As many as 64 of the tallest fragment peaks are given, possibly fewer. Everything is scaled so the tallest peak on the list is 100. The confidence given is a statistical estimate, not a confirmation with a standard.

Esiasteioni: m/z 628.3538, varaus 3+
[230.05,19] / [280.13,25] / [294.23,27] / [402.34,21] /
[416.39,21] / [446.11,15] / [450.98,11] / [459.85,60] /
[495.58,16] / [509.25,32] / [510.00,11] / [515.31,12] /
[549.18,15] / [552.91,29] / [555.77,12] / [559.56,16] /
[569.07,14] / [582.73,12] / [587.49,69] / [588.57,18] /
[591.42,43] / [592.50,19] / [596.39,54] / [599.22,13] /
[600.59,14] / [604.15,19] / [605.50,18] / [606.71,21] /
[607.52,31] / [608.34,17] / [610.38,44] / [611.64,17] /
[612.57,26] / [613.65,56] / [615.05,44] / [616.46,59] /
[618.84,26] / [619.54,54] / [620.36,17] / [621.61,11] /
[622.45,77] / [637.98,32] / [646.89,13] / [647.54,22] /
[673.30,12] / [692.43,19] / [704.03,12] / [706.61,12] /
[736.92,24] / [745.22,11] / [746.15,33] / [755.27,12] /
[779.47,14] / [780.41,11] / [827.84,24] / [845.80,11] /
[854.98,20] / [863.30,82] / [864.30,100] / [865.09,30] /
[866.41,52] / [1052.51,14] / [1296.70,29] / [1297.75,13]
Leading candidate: [TMT6plex]-K[TMT6plex]PFSVSSTPTMSR
Estimated probability: 0.99
Formula: C77[13C]8H141N19[15N]2O24S
Calculated mass: 1882.0388 Da
Mass error: +0.4 ppm
Explained intensity: 41%
Cleavages seen: 10 of 12
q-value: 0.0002
Protein match: TATA element modulatory factor (TMF1, P82094)
Location: 922-934
Species: Homo sapiens
Precursor neutral mass: 1882.040 Da
Order not shown by the fragments: P9-T10, M11-S12
Fragment annotation: [(622.45, "precursor-H2O+++"), (587.49, "b1"), (459.85, "b4++"), (596.39, "b7++"), (866.41, "y8"), (591.42, "y5"), (746.15, "b10++"), (637.98, "b8-H2O++"), (509.25, "b5++"), (1296.70, "y12"), (552.91, "b6++"), (294.23, "b1++"), (416.39, "b3++"), (854.98, "b12++"), (692.43, "y6"), (592.50, "y5 iso1"), (588.57, "b1 iso1"), (559.56, "a1"), (600.59, "y11++"), (779.47, "y7"), (1052.51, "y10"), (1297.75, "y12 iso1"), (646.89, "b8++")]

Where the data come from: Sample source (organism): Homo sapiens. The protein sample was treated with trypsin for digestion. Fragmentation by CID; spectra measured on Orbitrap Fusion. Low-resolution MS/MS; allow 0.5 m/z on fragment masses.